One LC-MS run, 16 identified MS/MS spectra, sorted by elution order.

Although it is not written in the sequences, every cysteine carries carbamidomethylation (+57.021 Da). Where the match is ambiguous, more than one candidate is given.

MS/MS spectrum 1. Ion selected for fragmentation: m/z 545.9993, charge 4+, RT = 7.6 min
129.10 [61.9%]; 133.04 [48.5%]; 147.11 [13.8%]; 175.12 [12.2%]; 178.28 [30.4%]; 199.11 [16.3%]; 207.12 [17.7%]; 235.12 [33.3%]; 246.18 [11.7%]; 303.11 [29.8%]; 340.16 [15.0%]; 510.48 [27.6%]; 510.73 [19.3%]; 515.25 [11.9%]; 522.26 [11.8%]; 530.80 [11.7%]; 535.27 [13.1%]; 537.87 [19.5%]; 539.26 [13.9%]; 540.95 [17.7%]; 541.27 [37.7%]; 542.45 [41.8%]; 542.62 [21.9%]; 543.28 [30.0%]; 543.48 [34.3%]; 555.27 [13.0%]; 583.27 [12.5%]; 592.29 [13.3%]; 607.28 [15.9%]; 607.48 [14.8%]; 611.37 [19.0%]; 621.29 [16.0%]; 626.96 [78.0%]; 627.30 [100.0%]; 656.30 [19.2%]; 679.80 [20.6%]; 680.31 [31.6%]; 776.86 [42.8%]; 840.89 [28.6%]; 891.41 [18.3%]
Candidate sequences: {"AACPTQGGNSRAPGAEDEGHAK": "90%"}
Labelled peaks: y(1)-H2O+ (129.10), imm. C(cam) (133.04), y(1)+ (147.11), b(3)+ (303.11), y(20)++++ (510.48), y(20)++++ isotope (510.73), y(5)+ (541.27), y(19)+++ (626.96), y(19)+++ isotope (627.30), y(6)+ (656.30), y(20)+++ (680.31), y(16)++ (776.86), y(17)++ (840.89), y(18)++ (891.41)

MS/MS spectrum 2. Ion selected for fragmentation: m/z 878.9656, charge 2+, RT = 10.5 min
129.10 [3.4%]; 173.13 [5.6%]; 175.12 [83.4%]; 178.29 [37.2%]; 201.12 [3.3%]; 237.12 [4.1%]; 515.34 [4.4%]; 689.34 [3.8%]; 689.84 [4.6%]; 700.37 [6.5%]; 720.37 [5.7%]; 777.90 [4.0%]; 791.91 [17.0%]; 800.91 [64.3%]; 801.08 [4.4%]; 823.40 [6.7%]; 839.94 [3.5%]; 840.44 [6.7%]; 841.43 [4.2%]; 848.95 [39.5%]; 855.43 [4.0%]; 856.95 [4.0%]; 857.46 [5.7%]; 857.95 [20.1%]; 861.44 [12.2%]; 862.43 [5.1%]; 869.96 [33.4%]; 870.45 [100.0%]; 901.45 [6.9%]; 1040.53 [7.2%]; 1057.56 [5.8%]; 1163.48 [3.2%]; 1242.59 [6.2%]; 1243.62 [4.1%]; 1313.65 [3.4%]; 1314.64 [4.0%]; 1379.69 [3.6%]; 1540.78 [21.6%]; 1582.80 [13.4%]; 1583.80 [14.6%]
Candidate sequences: {"SIGTANRPMGAGEALRR": "90%"}
Labelled peaks: a(2)+ (173.13), y(1)+ (175.12), b(2)+ (201.12), y(4)+ (515.34), b(7)+ (700.37), b(16)++ (791.91), precursor-H2O++ (869.96), precursor-NH3++ (870.45), y(10)-NH3+ (1040.53), y(10)+ (1057.56), b(13)+ (1242.59), b(16)+ (1582.80), b(16)+ isotope (1583.80)

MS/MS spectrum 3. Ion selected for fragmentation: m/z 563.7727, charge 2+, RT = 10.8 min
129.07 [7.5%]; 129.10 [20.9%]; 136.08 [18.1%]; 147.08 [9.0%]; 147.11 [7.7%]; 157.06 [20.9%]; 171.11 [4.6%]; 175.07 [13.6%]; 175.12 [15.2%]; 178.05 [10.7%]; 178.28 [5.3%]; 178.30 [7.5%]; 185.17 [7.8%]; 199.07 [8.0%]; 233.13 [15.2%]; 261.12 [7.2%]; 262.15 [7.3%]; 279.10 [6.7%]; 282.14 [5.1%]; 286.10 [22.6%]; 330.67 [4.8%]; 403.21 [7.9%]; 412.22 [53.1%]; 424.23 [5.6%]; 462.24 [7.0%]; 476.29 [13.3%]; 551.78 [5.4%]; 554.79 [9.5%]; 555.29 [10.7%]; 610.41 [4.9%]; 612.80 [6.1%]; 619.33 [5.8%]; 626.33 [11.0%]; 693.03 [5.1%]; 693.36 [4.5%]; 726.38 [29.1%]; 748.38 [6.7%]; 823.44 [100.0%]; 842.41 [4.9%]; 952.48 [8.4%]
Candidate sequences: {"SSEPYSTISR": "99%"}
Labelled peaks: imm. Y (136.08), a(2)+ (147.08), b(2)-H2O+ (157.06), b(2)+ (175.07), y(1)+ (175.12), int. PY-CO (233.13), int. PY (261.12), y(2)+ (262.15), b(3)-H2O+ (286.10), y(7)-H2O++ (403.21), y(7)++ (412.22), y(4)+ (476.29), y(6)+ (726.38), y(7)+ (823.44), y(8)+ (952.48)

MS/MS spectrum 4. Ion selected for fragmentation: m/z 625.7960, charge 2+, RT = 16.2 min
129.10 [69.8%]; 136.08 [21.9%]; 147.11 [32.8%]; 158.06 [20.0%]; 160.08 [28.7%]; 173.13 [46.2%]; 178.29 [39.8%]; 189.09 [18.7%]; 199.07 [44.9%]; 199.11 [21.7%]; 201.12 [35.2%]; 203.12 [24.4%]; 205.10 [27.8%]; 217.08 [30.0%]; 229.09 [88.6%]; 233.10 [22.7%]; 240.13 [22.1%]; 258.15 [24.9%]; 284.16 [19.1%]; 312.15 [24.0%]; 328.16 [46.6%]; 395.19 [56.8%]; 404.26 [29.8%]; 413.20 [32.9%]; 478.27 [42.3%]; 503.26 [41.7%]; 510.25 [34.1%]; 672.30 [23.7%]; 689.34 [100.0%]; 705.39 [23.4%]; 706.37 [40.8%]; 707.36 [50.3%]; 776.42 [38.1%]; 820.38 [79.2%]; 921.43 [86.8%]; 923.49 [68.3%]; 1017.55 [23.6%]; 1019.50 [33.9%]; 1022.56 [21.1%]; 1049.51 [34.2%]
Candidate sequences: {"ESLTMWNNQK": "99%"}
Labelled peaks: y(1)-H2O+ (129.10), y(1)+ (147.11), a(2)+ (189.09), b(2)-H2O+ (199.07), b(2)+ (217.08), y(2)-NH3+ (258.15), b(3)-H2O+ (312.15), b(4)-H2O+ (413.20), y(4)+ (503.26), y(5)-NH3+ (672.30), y(5)+ (689.34), y(6)+ (820.38), y(7)+ (921.43)

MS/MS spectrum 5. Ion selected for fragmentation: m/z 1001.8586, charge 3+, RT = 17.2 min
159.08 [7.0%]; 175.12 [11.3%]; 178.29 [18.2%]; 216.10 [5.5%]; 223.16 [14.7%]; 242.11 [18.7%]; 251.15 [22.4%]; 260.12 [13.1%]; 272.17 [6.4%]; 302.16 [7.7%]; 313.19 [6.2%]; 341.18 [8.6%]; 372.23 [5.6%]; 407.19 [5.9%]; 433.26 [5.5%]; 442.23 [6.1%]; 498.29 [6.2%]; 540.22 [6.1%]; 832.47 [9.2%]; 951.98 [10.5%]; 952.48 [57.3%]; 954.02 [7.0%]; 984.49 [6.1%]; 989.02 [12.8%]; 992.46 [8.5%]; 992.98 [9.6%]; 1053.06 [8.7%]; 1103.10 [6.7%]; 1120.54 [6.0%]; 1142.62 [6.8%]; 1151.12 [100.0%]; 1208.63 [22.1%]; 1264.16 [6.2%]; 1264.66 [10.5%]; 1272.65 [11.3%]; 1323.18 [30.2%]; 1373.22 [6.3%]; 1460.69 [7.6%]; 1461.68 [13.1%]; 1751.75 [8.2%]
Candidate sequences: {"TGTVTQDPVQANQPLTQQTPNPGVSLRR": "90%"}
Labelled peaks: b(2)+ (159.08), y(1)+ (175.12), b(3)-H2O+ (242.11), b(3)+ (260.12), b(4)-H2O+ (341.18), b(5)-H2O+ (442.23), y(9)++ (498.29), y(15)++ (832.47), y(18)++ (989.02), y(19)++ (1053.06), y(21)-NH3++ (1142.62), y(21)++ (1151.12), y(22)++ (1208.63), y(23)-NH3++ (1264.16), y(23)-NH3++ isotope (1264.66), y(23)++ (1272.65), y(24)++ (1323.18)

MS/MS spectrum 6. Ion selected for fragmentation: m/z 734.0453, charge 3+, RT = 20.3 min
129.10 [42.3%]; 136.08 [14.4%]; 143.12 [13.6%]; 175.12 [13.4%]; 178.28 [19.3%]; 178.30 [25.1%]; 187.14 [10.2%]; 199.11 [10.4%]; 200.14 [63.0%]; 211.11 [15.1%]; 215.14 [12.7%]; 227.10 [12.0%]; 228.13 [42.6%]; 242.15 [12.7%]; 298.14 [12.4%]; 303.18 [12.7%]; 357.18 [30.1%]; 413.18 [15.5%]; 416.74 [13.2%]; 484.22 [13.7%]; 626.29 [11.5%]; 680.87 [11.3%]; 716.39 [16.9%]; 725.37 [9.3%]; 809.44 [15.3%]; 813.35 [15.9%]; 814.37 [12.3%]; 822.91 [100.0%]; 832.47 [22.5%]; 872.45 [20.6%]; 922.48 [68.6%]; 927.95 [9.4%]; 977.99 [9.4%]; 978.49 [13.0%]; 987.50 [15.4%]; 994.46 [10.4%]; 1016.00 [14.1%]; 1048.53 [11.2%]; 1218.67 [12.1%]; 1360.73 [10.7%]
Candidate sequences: {"NLEPEWAAAATEVKEQTKGK": "90%"}
Labelled peaks: y(1)-H2O+ (129.10), a(2)+ (200.14), b(2)-NH3+ (211.11), b(2)+ (228.13), b(3)+ (357.18), int. PEW (413.18), int. PEWA (484.22), y(13)++ (680.87), y(14)++ (716.39), y(15)++ (809.44), y(17)++ (922.48), y(18)-H2O++ (977.99), y(18)-NH3++ (978.49), y(11)+ (1218.67)

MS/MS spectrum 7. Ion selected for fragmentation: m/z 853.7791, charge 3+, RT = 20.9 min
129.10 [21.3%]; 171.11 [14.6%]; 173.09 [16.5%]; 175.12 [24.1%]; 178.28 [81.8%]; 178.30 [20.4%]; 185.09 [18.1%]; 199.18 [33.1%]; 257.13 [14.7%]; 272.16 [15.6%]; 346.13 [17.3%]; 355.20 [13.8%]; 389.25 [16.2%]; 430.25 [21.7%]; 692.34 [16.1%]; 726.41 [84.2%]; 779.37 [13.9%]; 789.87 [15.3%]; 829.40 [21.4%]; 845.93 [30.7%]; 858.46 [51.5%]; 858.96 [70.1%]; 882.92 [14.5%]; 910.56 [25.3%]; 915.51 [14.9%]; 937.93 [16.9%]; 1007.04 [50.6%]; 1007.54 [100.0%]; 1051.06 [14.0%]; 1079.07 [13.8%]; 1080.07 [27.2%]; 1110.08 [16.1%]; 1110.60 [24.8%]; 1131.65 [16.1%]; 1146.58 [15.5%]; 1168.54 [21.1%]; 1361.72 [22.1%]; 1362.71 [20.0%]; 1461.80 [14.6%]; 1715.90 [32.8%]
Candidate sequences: {"LGMTGSPSLPSAVACGYPVRKPWK": "90%"}
Labelled peaks: y(1)-H2O+ (129.10), b(2)+ (171.11), int. PSAV (355.20), y(3)+ (430.25), y(15)++ (858.46), y(15)++ isotope (858.96), y(7)+ (910.56), y(18)++ (1007.04), y(18)++ isotope (1007.54), y(20)++ (1079.07), y(11)+ (1361.72), y(15)+ (1715.90)

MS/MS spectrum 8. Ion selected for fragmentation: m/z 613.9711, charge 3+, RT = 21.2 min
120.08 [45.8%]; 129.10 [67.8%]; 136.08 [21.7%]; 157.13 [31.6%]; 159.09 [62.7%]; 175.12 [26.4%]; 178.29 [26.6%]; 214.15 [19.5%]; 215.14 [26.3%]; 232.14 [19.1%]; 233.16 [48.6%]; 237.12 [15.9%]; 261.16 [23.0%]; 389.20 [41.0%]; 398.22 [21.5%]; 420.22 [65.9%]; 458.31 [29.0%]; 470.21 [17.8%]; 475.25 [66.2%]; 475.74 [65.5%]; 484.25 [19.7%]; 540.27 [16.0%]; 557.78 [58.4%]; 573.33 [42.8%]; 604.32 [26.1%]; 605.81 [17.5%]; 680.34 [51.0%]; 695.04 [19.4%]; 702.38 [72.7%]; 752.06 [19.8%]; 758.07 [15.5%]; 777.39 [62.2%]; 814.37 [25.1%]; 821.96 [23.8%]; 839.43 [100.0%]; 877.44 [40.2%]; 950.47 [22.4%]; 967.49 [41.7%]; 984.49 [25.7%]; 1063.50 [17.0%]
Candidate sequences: {"FIHPNPGNWPPIYCK": "90%"}
Labelled peaks: imm. F (120.08), y(1)-H2O+ (129.10), imm. Y (136.08), imm. W (159.09), a(2)+ (233.16), b(2)+ (261.16), y(6)++ (389.20), b(3)+ (398.22), y(3)+ (470.21), y(5)+ (680.34), y(6)+ (777.39), b(8)+ (877.44), b(9)+ (1063.50)

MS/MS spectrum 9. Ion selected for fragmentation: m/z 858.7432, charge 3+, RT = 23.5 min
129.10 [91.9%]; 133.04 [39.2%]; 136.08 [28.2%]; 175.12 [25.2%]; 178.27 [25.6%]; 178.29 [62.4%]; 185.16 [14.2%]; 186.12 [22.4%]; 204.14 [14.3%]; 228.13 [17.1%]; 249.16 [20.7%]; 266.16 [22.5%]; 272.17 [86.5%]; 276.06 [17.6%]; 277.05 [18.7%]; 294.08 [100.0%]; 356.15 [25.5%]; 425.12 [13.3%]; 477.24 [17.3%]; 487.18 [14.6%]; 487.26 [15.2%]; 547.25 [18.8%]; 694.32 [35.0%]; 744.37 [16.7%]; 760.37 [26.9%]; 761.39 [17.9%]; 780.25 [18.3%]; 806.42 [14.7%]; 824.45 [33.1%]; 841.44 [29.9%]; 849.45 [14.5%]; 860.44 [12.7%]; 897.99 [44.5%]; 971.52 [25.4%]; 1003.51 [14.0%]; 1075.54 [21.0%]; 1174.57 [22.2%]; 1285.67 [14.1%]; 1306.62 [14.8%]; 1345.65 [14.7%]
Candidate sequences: {"HKLQMSVPGILNPHEIPEEMCD": "90%"}
Labelled peaks: imm. C(cam) (133.04), b(2)+ (266.16), y(2)-H2O+ (276.06), y(2)+ (294.08), int. PEE (356.15), y(3)+ (425.12), int. PHEI (477.24), int. PEEM (487.18), y(6)+ (780.25), b(7)-H2O+ (806.42), b(7)+ (824.45), b(15)++ (841.44), b(16)++ (897.99), b(19)++ (1075.54)

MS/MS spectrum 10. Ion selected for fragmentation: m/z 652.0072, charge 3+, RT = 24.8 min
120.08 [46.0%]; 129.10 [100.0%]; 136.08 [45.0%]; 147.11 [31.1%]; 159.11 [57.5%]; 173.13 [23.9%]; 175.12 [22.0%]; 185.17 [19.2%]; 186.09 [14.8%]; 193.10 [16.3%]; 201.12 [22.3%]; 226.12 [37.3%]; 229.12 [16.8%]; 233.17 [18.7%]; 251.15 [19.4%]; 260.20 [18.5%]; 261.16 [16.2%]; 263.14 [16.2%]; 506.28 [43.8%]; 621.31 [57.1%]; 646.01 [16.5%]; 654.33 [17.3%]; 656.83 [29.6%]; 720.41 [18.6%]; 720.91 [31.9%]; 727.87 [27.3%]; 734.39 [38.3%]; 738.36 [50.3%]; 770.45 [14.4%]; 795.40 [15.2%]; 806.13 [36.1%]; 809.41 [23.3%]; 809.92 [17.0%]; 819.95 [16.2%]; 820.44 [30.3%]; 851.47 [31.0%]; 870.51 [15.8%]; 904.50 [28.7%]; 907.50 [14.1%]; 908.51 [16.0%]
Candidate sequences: {"EGKPEKFSFGLLDSPFR": "90%"}
Labelled peaks: imm. F (120.08), y(1)+ (175.12), y(4)+ (506.28), y(5)+ (621.31), precursor-H2O+++ (646.01), y(6)+ (734.39), y(14)++ (820.44), y(8)+ (904.50)

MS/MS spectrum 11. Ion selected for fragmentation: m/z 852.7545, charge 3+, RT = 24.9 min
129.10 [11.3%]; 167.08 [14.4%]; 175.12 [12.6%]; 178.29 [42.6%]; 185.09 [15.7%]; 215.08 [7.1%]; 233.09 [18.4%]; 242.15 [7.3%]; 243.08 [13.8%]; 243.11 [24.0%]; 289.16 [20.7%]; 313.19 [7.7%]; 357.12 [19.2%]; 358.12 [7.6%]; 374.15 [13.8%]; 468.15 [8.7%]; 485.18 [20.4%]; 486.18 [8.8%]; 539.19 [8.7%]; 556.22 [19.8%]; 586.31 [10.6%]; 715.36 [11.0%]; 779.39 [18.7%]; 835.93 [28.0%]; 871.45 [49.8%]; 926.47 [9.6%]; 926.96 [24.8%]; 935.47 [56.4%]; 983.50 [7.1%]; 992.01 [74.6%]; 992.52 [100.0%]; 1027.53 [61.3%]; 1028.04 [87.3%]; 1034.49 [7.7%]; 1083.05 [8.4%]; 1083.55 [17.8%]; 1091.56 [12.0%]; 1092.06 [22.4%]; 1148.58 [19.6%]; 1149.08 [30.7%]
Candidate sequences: {"EMNQALQALQEENRLLQEENR": "99%"}
Labelled peaks: y(1)+ (175.12), a(2)+ (233.09), int. LQ (242.15), b(2)-H2O+ (243.08), int. NQ (243.11), y(2)+ (289.16), int. QAL (313.19), b(3)-H2O+ (357.12), int. MNQ (374.15), b(4)-H2O+ (485.18), b(5)-H2O+ (556.22), y(9)++ (586.31), y(12)++ (779.39), y(13)++ (835.93), y(14)++ (871.45), y(15)-H2O++ (926.47), y(15)-NH3++ (926.96), y(15)++ (935.47), y(16)-NH3++ (983.50), y(16)++ (992.01), y(16)++ isotope (992.52), y(17)++ (1027.53), y(17)++ isotope (1028.04), y(18)-NH3++ (1083.05), y(18)-NH3++ isotope (1083.55), y(18)++ (1091.56), y(18)++ isotope (1092.06), y(19)++ (1148.58), y(19)++ isotope (1149.08)

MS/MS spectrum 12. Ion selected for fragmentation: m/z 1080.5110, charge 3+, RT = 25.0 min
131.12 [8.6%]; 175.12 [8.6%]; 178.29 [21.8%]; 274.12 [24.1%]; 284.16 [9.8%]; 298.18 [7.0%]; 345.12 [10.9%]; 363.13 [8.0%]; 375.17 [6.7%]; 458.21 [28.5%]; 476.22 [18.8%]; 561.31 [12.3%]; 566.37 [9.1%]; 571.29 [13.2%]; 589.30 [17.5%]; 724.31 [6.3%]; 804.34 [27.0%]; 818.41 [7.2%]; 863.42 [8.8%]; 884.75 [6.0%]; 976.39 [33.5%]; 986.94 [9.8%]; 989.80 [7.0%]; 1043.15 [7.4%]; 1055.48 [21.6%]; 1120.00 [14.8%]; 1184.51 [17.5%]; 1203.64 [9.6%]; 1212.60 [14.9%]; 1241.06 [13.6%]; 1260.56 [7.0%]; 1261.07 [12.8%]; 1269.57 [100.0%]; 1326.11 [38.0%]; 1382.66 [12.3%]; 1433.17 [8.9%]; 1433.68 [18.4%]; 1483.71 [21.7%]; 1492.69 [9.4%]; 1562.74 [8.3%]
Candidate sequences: {"ICTTLIGLEEHLNALDRAAGDGDCGSTHSR": "90%"}
Labelled peaks: y(1)+ (175.12), b(2)+ (274.12), int. CTT-H2O (345.12), int. CTT (363.13), b(3)+ (375.17), b(4)-H2O+ (458.21), b(4)+ (476.22), a(5)+ (561.31), b(5)-H2O+ (571.29), b(5)+ (589.30), y(7)+ (804.34), y(9)+ (976.39), y(19)++ (986.94), y(20)++ (1055.48), y(21)++ (1120.00), y(22)++ (1184.51), y(23)++ (1241.06), y(24)-H2O++ (1260.56), y(24)-NH3++ (1261.07), y(24)++ (1269.57), y(25)++ (1326.11), y(26)++ (1382.66), y(27)++ (1433.17), y(27)++ isotope (1433.68), y(28)++ (1483.71)

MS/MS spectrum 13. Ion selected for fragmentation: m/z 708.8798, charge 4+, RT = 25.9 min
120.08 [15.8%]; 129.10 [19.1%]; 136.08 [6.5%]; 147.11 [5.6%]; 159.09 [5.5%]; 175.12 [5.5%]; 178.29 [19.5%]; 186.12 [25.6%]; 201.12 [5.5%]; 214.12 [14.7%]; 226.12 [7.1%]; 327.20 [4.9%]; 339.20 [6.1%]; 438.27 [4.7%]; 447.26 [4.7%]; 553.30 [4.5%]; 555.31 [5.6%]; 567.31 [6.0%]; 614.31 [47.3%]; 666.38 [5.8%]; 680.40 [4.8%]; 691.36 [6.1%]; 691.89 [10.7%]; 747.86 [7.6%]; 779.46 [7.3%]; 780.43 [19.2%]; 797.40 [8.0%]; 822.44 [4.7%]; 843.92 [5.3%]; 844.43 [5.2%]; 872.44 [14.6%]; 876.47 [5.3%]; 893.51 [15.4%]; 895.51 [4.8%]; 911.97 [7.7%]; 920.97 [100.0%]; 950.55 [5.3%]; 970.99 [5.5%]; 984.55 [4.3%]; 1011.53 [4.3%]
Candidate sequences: {"NVLLDPQLVPGGGASEMAVAHALTEKSK": "90%"}
Labelled peaks: y(1)-H2O+ (129.10), y(1)+ (147.11), a(2)+ (186.12), b(2)+ (214.12), int. PQ (226.12), b(3)+ (327.20), int. PQL (339.20), int. PQLV (438.27), b(5)+ (555.31), y(19)+++ (614.31), b(7)+ (780.43), y(17)++ (843.92), y(18)++ (872.44), b(8)-NH3+ (876.47), b(8)+ (893.51), y(8)-H2O+ (895.51), y(19)-H2O++ (911.97), y(19)++ (920.97), y(9)+ (984.55)

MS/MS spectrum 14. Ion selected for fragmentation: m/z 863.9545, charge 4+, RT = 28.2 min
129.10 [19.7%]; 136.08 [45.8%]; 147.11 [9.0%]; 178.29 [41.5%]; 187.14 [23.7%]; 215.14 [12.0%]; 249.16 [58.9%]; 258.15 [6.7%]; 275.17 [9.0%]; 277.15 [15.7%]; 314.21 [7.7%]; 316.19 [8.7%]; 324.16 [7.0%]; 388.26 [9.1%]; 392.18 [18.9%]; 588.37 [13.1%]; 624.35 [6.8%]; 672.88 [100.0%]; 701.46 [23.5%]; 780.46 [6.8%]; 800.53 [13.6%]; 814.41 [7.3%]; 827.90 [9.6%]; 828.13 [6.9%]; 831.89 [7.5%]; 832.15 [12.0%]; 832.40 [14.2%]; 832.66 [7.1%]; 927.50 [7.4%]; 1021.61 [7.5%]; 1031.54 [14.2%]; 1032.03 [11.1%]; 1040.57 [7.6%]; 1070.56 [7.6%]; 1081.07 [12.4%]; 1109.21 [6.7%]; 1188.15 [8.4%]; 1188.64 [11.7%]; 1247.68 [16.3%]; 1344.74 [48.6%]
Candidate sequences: {"YIDYGNTEILNRSDIVEIPPELQFSSIAKK": "90%"}
Labelled peaks: y(1)-H2O+ (129.10), imm. Y (136.08), y(1)+ (147.11), a(2)+ (249.16), b(2)+ (277.15), b(3)+ (392.18), y(11)++ (624.35), y(12)++ (672.88), y(7)+ (780.46), b(14)++ (827.90), y(9)+ (1021.61), y(11)+ (1247.68), y(12)+ (1344.74)
Likely also present: GAPGPSTCMKENQLESQKMDMSNMVLSLIQK (4+, m/z 863.91): y(2)+ (275.17), y(3)+ (388.26), y(5)+ (588.37), y(6)+ (701.46), y(7)+ (800.53)

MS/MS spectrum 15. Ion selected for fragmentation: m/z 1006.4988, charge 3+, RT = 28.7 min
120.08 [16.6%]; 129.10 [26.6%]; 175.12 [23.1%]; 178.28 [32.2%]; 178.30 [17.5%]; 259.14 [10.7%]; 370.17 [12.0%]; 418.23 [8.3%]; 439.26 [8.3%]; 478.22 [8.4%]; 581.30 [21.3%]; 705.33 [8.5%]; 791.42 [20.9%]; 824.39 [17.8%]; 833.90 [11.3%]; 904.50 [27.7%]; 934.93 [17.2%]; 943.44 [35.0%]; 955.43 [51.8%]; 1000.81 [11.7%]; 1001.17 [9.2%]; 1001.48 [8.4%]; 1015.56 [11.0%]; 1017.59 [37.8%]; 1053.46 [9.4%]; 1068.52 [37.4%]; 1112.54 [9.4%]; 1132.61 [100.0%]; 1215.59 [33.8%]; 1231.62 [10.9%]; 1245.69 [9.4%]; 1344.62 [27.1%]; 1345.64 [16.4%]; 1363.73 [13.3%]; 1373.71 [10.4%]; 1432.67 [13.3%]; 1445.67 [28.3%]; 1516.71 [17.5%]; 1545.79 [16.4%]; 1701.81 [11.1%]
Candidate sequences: {"FNRYPLIIDPSGQATEFIMNEYKDR": "99%"}
Labelled peaks: imm. F (120.08), y(1)+ (175.12), int. PSGQ (370.17), b(3)+ (418.23), int. IIDP (439.26), y(7)++ (478.22), y(4)+ (581.30), b(6)+ (791.42), y(6)+ (824.39), b(7)+ (904.50), y(16)-NH3++ (934.93), y(16)++ (943.44), y(7)+ (955.43), precursor-NH3+++ (1000.81), b(8)+ (1017.59), y(8)+ (1068.52), b(9)+ (1132.61), y(9)+ (1215.59), y(10)+ (1344.62), b(12)+ (1373.71), y(11)+ (1445.67), y(12)+ (1516.71), y(14)+ (1701.81)

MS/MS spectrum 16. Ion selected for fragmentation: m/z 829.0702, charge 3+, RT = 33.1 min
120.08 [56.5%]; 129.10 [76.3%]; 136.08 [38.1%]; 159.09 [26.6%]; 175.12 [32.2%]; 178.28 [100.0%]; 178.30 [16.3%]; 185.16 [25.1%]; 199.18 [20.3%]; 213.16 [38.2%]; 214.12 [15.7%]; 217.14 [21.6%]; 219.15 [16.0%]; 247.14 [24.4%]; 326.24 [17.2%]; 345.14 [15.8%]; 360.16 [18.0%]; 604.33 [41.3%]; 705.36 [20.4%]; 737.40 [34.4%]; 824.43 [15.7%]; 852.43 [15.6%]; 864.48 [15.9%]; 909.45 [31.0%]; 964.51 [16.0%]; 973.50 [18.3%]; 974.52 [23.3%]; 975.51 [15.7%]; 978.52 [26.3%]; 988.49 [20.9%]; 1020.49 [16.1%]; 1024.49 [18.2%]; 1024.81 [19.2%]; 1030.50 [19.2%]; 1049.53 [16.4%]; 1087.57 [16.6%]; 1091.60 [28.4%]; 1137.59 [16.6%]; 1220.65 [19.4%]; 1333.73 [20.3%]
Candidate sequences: {"VFVLDEADVMIDTQGFSDQSIR": "90%"}
Labelled peaks: imm. F (120.08), y(1)+ (175.12), a(2)+ (219.15), b(2)+ (247.14), int. DTQ (345.14), int. MID (360.16), y(6)+ (705.36), y(7)+ (852.43), y(8)+ (909.45), b(9)+ (988.49), y(9)-NH3+ (1020.49)

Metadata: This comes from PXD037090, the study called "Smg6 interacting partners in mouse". This sample is of Mus musculus origin. Conditions of this sample: material: chromatoid body from testis; genotype: control (Smg6 floxed, Ngn3-Cre negative); extract: DDX4 immunoprecipitation (chromatoid body isolation). Cleavage enzyme: trypsin. Mass spectrometer: LTQ Orbitrap Elite. Fragmentation method: HCD.